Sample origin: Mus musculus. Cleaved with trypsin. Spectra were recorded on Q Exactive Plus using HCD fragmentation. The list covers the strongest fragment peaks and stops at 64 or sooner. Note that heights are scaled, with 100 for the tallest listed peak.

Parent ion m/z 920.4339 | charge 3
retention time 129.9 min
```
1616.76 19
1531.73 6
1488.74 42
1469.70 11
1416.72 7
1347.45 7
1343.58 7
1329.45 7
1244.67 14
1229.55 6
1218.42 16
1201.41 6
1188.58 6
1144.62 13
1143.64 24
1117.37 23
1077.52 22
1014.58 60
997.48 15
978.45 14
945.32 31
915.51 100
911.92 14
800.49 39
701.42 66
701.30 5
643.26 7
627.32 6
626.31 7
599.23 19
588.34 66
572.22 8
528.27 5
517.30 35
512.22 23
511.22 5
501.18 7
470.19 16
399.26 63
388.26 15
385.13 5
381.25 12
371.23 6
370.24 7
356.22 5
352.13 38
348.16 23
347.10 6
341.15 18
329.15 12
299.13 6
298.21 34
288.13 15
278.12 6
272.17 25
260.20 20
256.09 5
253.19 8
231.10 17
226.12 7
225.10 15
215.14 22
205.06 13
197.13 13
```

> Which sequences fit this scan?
{"ALLTPQDEEC[+57.0215]ADGDTEVDVIAEQLK": "99%"}

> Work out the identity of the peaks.
y2	260.20
y3	388.26
y4	517.30
y5	588.34
y6	701.42
y7	800.49
y8	915.51
y9	1014.58
y10	1143.64
y11	1244.67
y13	1416.72
y14	1531.73
b3	298.21
b4	399.26
b9	997.48
b12	1343.58
y3-H2O	370.24
y3-NH3	371.23
b4-H2O	381.25
LT-H2O internal	197.13
LT internal	215.14
PQ internal	226.12
TE internal	231.10
AEQ internal	329.15
PQD internal	341.15
C[+57.0215]AD internal	347.10
PQDE internal	470.19
PQDEE internal	599.23